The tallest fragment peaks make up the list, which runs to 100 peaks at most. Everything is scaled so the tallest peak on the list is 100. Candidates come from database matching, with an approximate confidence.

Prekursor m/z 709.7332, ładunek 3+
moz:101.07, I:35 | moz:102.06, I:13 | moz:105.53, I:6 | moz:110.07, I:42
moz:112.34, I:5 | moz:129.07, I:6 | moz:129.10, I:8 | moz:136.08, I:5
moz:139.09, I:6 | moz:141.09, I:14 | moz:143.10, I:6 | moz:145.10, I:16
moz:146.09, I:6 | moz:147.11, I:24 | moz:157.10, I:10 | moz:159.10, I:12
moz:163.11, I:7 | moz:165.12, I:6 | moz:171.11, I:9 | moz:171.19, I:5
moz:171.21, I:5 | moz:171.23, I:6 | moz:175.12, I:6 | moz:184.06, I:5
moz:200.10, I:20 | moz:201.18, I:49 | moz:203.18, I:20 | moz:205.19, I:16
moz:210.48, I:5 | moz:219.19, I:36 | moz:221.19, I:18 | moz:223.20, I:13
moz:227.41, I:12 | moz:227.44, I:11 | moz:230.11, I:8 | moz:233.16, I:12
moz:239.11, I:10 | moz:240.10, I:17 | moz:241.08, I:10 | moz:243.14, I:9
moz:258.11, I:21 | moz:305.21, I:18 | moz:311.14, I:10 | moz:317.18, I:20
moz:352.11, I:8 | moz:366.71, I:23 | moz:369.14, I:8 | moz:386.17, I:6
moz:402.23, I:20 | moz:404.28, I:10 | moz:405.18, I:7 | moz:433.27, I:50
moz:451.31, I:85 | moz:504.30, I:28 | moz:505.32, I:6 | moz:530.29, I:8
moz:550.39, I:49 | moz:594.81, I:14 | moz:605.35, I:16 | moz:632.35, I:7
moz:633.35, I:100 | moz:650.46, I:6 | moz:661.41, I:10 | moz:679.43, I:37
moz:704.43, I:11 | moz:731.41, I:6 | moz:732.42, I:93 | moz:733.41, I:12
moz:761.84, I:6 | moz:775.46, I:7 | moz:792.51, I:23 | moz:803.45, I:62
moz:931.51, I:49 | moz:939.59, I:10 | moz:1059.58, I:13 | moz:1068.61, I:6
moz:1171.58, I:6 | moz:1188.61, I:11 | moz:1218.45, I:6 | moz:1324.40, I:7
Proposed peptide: (itraq8)-QAEVAQQEFLEVK(itraq8) (near certain)
Mass error: -2.6 ppm; Measured neutral mass: 2126.178 Da
Peaks accounted for: 101.07 immonium Q | 102.06 immonium E | 200.10 internal AQ | 230.11 internal QE-CO | 240.10 internal QE-H2O | 258.11 internal QE | 305.21 cleaved tag | 386.17 internal QQE | 405.18 internal QEF | 433.27 b1 | 451.31 y1 | 504.30 b2 | 550.39 y2 | 605.35 a3 | 633.35 b3 | 661.41 y3-H2O | 679.43 y3 | 732.42 b4 | 775.46 a5 | 792.51 y4 | 803.45 b5 | 931.51 b6 | 939.59 y5 | 1059.58 b7 | 1068.61 y6 | 1171.58 b8-NH3 | 1188.61 b8

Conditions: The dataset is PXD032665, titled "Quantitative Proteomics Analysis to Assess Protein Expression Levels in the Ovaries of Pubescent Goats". In terms of species, the sample is from Capra hircus. Proteins were subjected to digestion with trypsin. Measurements were performed with Q Exactive HF as the instrument.